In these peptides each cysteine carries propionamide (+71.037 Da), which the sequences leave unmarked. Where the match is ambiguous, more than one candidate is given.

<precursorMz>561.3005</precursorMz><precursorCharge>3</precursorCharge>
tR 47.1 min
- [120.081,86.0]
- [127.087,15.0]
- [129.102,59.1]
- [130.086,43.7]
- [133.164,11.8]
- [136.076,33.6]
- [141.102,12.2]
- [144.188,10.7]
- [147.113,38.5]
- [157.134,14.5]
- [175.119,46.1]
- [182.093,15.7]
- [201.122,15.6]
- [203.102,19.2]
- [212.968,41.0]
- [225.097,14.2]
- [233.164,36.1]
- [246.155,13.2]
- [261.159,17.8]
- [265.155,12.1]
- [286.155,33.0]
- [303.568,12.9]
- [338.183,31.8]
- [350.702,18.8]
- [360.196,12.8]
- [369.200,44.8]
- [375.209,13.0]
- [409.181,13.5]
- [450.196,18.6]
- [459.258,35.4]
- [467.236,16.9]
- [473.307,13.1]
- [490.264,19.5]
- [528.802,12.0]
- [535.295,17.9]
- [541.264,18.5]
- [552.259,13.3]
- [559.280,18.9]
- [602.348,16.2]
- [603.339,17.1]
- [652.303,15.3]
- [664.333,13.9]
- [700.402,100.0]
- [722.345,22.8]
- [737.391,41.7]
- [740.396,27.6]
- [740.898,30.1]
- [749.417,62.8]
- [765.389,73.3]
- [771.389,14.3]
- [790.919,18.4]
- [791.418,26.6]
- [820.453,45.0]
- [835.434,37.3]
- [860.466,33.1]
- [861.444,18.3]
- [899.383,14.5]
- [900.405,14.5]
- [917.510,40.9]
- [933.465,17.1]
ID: unidentified
Measured neutral mass: 1680.880 Da

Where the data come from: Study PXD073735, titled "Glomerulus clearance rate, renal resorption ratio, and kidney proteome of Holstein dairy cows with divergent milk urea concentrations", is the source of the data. Sample source (organism): Bos taurus. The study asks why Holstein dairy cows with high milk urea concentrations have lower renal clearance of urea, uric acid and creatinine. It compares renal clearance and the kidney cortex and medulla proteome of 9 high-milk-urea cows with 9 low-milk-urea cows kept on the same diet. Experimental condition: strain: German Holstein; material: kidney cortex and medulla; medium: total mixed ration, 15% crude protein. Cleaved with trypsin. Measured on Q Exactive HF.